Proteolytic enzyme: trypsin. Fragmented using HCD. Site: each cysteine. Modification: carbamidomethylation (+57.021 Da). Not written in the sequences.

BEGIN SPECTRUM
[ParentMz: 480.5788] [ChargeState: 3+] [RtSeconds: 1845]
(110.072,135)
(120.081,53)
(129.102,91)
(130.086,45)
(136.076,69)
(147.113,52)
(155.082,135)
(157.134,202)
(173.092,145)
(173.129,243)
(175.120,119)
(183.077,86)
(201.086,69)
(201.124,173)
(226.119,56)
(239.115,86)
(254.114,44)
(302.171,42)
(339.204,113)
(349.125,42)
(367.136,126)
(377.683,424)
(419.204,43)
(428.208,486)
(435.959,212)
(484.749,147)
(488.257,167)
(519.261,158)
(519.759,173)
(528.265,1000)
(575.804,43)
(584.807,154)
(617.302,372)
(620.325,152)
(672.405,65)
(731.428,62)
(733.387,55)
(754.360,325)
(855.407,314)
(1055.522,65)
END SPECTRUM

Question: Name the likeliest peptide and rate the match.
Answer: EAAISLTHENAQR
Certainty: 99%

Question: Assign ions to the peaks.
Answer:
528.265: y9++
428.208: y7++
377.683: y6++
617.302: y5
754.360: y6
855.407: y7
173.129: int(IS-CO)
201.124: int(IS)
519.759: y9-H2O++ isotope
488.257: y4
519.261: y9-H2O++
584.807: y10++
620.325: y11++
484.749: y8++
173.092: a2
110.072: imm H
175.120: y1
183.077: b2-H2O
239.115: int(TH)
201.086: b2
1055.522: y9
254.114: b3-H2O
575.804: y10-H2O++
419.204: y7-H2O++
302.171: int(SLT)

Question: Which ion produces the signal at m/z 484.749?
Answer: That's y8++ at m/z 484.749, in other words the last 8 residues (LTHENAQR), charge 2+.

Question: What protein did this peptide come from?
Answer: MTRF1L release factor glutamine methyltransferase (HEMK1, Q9Y5R4), residues 193 to 205.